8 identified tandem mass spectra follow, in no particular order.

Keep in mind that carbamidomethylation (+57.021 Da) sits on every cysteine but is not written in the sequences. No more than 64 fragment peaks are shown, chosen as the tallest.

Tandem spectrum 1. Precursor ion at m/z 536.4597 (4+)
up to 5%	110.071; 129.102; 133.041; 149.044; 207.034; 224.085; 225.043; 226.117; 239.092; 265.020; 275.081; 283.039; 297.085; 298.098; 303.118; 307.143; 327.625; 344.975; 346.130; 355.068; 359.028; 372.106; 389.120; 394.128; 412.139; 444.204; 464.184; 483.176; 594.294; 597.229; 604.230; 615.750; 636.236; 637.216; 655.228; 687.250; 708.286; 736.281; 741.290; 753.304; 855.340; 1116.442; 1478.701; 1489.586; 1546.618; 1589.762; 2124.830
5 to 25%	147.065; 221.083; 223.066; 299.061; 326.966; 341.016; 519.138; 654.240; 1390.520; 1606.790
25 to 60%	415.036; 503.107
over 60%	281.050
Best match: HCNANGVCNNFNHCHCK [99%]
Annotated peaks: 110.071 -> imm(H), 129.102 -> y1-H2O, 298.098 -> b2, 307.143 -> y2, 327.625 -> b6^2, 394.128 -> b3-H2O, 412.139 -> b3, 444.204 -> y3, 464.184 -> y10^3, 483.176 -> b4, 597.229 -> b5, 604.230 -> y4, 615.750 -> y9^2, 636.236 -> b6-H2O, 637.216 -> b6-NH3, 654.240 -> b6, 687.250 -> y10-NH3^2, 736.281 -> b7-NH3, 741.290 -> y5, 753.304 -> b7, 855.340 -> y6, 1116.442 -> y8, 1390.520 -> y10, 1489.586 -> y11, 1546.618 -> y12

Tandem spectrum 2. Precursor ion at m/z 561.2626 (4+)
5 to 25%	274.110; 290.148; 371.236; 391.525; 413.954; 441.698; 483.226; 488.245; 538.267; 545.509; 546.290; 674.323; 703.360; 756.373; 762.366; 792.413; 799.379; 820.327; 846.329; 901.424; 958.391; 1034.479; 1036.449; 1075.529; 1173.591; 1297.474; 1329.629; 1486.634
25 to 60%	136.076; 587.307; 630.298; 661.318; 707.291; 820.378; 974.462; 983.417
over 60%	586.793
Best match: GM(+15.99)CKVDLYSPTGQQDQDRK [90%]
Species: Sus scrofa
Annotated peaks: 136.076 -> imm(Y), 391.525 -> y10^3, 538.267 -> y9^2, 546.290 -> y4, 586.793 -> y10^2, 630.298 -> y11^2, 661.318 -> y5, 707.291 -> b6, 756.373 -> b7-CH4SO, 820.378 -> b7, 974.462 -> y8, 983.417 -> b8, 1075.529 -> y9

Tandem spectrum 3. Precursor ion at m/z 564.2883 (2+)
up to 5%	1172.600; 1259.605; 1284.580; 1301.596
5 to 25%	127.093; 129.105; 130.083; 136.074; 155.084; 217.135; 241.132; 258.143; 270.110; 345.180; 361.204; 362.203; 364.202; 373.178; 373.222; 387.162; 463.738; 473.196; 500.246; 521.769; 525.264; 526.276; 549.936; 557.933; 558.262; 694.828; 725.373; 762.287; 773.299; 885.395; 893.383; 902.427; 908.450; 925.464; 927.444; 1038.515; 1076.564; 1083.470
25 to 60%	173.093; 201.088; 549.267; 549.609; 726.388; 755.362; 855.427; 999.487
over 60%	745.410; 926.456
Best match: KPFQEHWR [95%]
Annotated peaks: 361.204 -> y2, 373.222 -> b3, 500.246 -> y7^2, 755.362 -> y5, 885.395 -> y6-NH3, 902.427 -> y6, 999.487 -> y7

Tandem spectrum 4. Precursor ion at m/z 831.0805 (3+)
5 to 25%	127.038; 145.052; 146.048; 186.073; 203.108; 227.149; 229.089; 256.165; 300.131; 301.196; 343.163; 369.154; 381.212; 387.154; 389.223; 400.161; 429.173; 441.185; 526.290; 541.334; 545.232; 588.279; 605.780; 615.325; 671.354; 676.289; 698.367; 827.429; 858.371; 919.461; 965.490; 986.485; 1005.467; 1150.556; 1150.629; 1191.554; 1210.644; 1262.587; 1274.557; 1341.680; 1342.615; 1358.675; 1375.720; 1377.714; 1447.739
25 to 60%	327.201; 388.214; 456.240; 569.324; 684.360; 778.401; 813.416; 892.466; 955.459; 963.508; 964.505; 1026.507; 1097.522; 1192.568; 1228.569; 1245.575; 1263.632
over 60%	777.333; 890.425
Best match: IRETPSEQESALFLLTENEER [90%]
Species: Sus scrofa
Annotated peaks: 605.780 -> b11-H2O^2, 676.289 -> y5, 684.360 -> b6, 777.333 -> y6, 813.416 -> b7, 890.425 -> y7, 964.505 -> b17-NH3^2, 986.485 -> y8-NH3, 1150.556 -> y9, 1228.569 -> b11, 1341.680 -> b12

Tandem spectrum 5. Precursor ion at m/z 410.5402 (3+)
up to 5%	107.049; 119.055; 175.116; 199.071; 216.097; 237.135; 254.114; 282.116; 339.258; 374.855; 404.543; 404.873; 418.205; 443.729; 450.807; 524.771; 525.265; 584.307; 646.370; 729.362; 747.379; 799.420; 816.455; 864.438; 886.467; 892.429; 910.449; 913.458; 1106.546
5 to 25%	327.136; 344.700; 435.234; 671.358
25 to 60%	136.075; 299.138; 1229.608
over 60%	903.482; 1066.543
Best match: YYSQPRPYR [99%]
Species: Sus scrofa
Annotated peaks: 136.075 -> imm(Y), 175.116 -> y1, 216.097 -> internal SQ, 299.138 -> a2, 327.136 -> b2, 344.700 -> y5^2, 404.543 -> precursor-H2O^3, 404.873 -> precursor-NH3^3, 418.205 -> y3-NH3, 435.234 -> y3, 443.729 -> y7-NH3^2, 524.771 -> y8-H2O^2, 525.265 -> y8-NH3^2, 671.358 -> y5-NH3, 799.420 -> y6-NH3, 816.455 -> y6, 864.438 -> a7, 886.467 -> y7-NH3, 892.429 -> b7, 903.482 -> y7, 1066.543 -> y8, 1229.608 -> precursor

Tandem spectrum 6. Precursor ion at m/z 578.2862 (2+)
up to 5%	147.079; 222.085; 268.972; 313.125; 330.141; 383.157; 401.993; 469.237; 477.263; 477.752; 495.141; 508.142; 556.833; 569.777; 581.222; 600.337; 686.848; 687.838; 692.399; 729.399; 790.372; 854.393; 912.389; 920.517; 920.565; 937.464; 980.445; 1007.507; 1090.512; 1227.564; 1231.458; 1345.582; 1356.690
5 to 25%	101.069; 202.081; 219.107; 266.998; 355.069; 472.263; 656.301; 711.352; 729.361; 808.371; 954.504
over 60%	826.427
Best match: SNQPEQDPLK [90%]
Annotated peaks: 202.081 -> b2, 330.141 -> b3, 469.237 -> y8-NH3^2, 477.752 -> y8^2, 569.777 -> precursor-NH3^2, 600.337 -> y5, 826.427 -> y7, 937.464 -> y8-NH3, 954.504 -> y8

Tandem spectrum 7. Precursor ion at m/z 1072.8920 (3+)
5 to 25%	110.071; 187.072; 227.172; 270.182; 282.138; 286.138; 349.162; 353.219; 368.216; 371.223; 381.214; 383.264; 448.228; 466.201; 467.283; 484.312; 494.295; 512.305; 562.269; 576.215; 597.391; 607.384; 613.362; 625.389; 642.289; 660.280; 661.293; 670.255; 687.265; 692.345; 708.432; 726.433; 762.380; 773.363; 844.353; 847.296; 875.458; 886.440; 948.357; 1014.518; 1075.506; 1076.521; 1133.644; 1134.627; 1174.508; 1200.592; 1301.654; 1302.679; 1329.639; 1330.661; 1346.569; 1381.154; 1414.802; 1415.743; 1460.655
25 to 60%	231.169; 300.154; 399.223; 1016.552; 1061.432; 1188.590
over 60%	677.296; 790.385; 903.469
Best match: EGLVLLTCQWENEIGDIIPNHVNDIILV [90%]
Annotated peaks: 110.071 -> imm(H), 187.072 -> b2, 231.169 -> y2, 270.182 -> internal GLV, 282.138 -> b3-H2O, 286.138 -> internal IGD, 300.154 -> b3, 349.162 -> internal PNH, 381.214 -> b4-H2O, 383.264 -> internal GLVL, 399.223 -> b4, 448.228 -> internal PNHV, 466.201 -> internal HVND, 484.312 -> a5, 494.295 -> b5-H2O, 512.305 -> b5, 562.269 -> internal PNHVN, 597.391 -> a6, 607.384 -> b6-H2O, 625.389 -> b6, 677.296 -> internal PNHVND, 708.432 -> b7-H2O, 726.433 -> b7, 1014.518 -> b9, 1133.644 -> y10, 1200.592 -> b10, 1301.654 -> a11, 1329.639 -> b11

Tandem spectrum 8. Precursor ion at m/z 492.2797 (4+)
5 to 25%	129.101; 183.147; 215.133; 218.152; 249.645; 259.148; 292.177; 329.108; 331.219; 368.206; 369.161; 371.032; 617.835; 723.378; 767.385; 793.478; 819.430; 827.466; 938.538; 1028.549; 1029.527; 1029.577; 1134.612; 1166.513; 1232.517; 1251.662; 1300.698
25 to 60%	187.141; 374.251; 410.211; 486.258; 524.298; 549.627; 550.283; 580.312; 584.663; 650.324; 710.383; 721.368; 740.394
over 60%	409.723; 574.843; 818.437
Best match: TLKVHSSGKPIPACMVLK [90%]
Species: Sus scrofa
Annotated peaks: 129.101 -> y1-H2O, 187.141 -> a2, 368.206 -> b7-H2O^2, 409.723 -> y7^2, 574.843 -> b11^2, 584.663 -> y16^3, 650.324 -> y5, 721.368 -> y6, 818.437 -> y7, 938.538 -> b9, 1028.549 -> y9, 1300.698 -> y12

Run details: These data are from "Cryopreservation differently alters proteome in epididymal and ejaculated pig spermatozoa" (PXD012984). The sample comes from Sus scrofa domesticus. Sample details: material: spermatozoa. Enzyme used for proteolysis: trypsin. MS/MS acquired on TripleTOF 5600.